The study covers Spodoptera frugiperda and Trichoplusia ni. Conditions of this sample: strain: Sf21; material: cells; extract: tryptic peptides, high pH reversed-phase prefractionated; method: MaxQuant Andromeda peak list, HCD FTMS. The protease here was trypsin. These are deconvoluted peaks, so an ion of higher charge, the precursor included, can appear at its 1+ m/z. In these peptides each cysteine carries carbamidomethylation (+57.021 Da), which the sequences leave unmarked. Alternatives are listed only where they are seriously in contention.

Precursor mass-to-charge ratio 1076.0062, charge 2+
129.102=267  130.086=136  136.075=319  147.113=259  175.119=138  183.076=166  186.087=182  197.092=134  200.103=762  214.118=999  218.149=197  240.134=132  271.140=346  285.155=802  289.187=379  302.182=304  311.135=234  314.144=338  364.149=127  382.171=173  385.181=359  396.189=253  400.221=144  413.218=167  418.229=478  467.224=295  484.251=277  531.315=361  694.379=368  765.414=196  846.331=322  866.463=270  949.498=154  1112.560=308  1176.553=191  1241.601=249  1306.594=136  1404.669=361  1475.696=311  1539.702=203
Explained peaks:
| m/z | ion |
|---|---|
| 214.12 | b2 |
| 285.16 | b3 |
| 200.10 | internal AQ |
| 418.23 | y4 |
| 289.19 | y3 |
| 694.38 | y6 |
| 1404.67 | y12-CH4SO |
| 531.32 | y5 |
| 385.18 | internal NAQA |
| 271.14 | internal AQA |
| 314.14 | internal NAQ |
| 136.08 | imm. Y |
| 1475.70 | y13-CH4SO |
| 1112.56 | y10-CH4SO |
| 467.22 | b5-NH3 |
| 484.25 | b5 |
| 866.46 | y8 |
| 129.10 | y1-H2O |
| 147.11 | y1 |
| 396.19 | b4-NH3 |
| 1241.60 | y11-CH4SO |
| 1539.70 | y13 |
| 218.15 | y2 |
| 765.41 | y7 |
| 1176.55 | y10 |
| 186.09 | internal NA |
| 413.22 | b4 |
| 949.50 | y9-CH4SO |
| 400.22 | y4-H2O |
| 130.09 | y1-NH3 |
| 197.09 | b2-NH3 |
| 364.15 | internal AYE |
Best candidate: VNAQAQAYEYM[Oxidation]TAYIEAAK
Confidence: confident
Formula: C95H143N23O32S
Monoisotopic mass: 2149.9990 Da
Precursor mass error: -0.5 ppm
Matched intensity: 86%
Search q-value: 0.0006